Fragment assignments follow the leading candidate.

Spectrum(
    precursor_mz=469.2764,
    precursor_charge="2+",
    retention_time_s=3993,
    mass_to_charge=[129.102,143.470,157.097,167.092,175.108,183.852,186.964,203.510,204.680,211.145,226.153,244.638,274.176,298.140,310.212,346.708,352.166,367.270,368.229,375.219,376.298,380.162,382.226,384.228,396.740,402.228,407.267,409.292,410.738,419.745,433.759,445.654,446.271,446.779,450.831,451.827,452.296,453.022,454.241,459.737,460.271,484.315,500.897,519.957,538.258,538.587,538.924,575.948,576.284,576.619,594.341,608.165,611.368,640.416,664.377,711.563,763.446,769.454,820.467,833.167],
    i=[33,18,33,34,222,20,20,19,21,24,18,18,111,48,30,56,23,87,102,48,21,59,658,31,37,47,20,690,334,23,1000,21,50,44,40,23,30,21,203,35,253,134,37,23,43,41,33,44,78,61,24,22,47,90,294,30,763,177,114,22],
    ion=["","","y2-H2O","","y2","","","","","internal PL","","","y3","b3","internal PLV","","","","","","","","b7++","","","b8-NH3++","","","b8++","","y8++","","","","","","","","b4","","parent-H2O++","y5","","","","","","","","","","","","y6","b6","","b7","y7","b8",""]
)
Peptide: APERPLVGV (99%)
Molecular formula: C42H72N12O12
Matched intensity: 68%
Bond coverage: 7 of 8
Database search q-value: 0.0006
Protein: Filamin-A (FLNA, P21333)
Measured neutral mass: 936.538 Da

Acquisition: Source organism: Homo sapiens. No protease digestion was performed before the peptides were measured. The data were collected using CID fragmentation.